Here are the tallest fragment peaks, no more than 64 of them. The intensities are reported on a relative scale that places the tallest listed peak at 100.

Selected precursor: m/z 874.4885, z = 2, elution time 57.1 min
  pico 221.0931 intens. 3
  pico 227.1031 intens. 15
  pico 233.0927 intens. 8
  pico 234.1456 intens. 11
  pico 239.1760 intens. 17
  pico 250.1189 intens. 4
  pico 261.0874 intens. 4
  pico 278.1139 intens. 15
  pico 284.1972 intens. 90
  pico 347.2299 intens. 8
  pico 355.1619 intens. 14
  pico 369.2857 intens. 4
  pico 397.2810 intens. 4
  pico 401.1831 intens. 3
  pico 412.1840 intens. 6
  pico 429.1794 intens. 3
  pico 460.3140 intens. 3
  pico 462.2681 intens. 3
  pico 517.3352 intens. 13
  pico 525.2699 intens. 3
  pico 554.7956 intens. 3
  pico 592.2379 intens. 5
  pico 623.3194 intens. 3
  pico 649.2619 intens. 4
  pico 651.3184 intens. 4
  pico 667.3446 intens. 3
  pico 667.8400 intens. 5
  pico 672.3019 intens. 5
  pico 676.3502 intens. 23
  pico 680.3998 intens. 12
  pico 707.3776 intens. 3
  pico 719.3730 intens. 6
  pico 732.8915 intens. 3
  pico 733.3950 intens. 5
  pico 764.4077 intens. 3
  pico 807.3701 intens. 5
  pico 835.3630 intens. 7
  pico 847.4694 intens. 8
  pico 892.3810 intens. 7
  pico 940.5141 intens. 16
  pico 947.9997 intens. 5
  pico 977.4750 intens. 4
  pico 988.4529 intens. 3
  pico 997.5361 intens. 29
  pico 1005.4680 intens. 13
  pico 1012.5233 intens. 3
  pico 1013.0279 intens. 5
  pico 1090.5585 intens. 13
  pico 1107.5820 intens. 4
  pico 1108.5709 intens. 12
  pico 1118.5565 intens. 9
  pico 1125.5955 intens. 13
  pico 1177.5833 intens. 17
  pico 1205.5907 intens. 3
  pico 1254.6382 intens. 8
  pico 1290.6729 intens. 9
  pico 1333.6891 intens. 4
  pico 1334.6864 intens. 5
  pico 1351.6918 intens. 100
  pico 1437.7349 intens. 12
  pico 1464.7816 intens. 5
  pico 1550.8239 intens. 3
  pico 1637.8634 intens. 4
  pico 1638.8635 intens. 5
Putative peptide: GLIIPEQGPYYGILSK
Certainty: 0.99
Mods: none | Elemental formula: C83H130N18O23 | Precursor error: +3.9 ppm | Explained intensity: 66% | Backbone bonds with an ion: 11 of 15 | Taxon: Galleria mellonella | Observed mass: 1746.962 Da
Annotation:
  pico 221.0931 intens. 3 "internal YG"
  pico 227.1031 intens. 15 "internal PE"
  pico 233.0927 intens. 8 "?"
  pico 234.1456 intens. 11 "y2"
  pico 239.1760 intens. 17 "?"
  pico 250.1189 intens. 4 "?"
  pico 261.0874 intens. 4 "?"
  pico 278.1139 intens. 15 "?"
  pico 284.1972 intens. 90 "b3"
  pico 347.2299 intens. 8 "y3"
  pico 355.1619 intens. 14 "internal PEQ"
  pico 369.2857 intens. 4 "a4"
  pico 397.2810 intens. 4 "b4"
  pico 401.1831 intens. 3 "?"
  pico 412.1840 intens. 6 "internal PEQG"
  pico 429.1794 intens. 3 "?"
  pico 460.3140 intens. 3 "y4"
  pico 462.2681 intens. 3 "?"
  pico 517.3352 intens. 13 "y5"
  pico 525.2699 intens. 3 "?"
  pico 554.7956 intens. 3 "?"
  pico 592.2379 intens. 5 "?"
  pico 623.3194 intens. 3 "?"
  pico 649.2619 intens. 4 "?"
  pico 651.3184 intens. 4 "?"
  pico 667.3446 intens. 3 "y12-18^2"
  pico 667.8400 intens. 5 "y12-17^2"
  pico 672.3019 intens. 5 "internal PEQGPY"
  pico 676.3502 intens. 23 "y12^2"
  pico 680.3998 intens. 12 "y6"
  pico 707.3776 intens. 3 "internal PYYGIL"
  pico 719.3730 intens. 6 "?"
  pico 732.8915 intens. 3 "y13^2"
  pico 733.3950 intens. 5 "y13^2+i"
  pico 764.4077 intens. 3 "?"
  pico 807.3701 intens. 5 "?"
  pico 835.3630 intens. 7 "?"
  pico 847.4694 intens. 8 "?"
  pico 892.3810 intens. 7 "?"
  pico 940.5141 intens. 16 "y8"
  pico 947.9997 intens. 5 "?"
  pico 977.4750 intens. 4 "?"
  pico 988.4529 intens. 3 "?"
  pico 997.5361 intens. 29 "y9"
  pico 1005.4680 intens. 13 "?"
  pico 1012.5233 intens. 3 "?"
  pico 1013.0279 intens. 5 "?"
  pico 1090.5585 intens. 13 "?"
  pico 1107.5820 intens. 4 "y10-18"
  pico 1108.5709 intens. 12 "y10-17"
  pico 1118.5565 intens. 9 "?"
  pico 1125.5955 intens. 13 "y10"
  pico 1177.5833 intens. 17 "?"
  pico 1205.5907 intens. 3 "?"
  pico 1254.6382 intens. 8 "y11"
  pico 1290.6729 intens. 9 "?"
  pico 1333.6891 intens. 4 "y12-18"
  pico 1334.6864 intens. 5 "y12-18+i"
  pico 1351.6918 intens. 100 "y12"
  pico 1437.7349 intens. 12 "?"
  pico 1464.7816 intens. 5 "y13"
  pico 1550.8239 intens. 3 "?"
  pico 1637.8634 intens. 4 "?"
  pico 1638.8635 intens. 5 "?"

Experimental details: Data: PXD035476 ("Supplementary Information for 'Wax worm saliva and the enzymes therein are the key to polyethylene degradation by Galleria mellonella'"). Organism(s): Galleria mellonella. Saliva diluted in Tris-Cl/NaCl/DTT/glycerol buffer; tryptic peptides separated on Easy-nLC 1000 with PepMap C18 (15 cm), 60 min gradient; Q Exactive HF, data-dependent top-15 HCD, positive mode; Sequest/Proteome Discoverer search. Sample details: material: saliva; time: larva; medium: beeswax. Proteins were digested with trypsin. Acquisition was done on Q Exactive HF.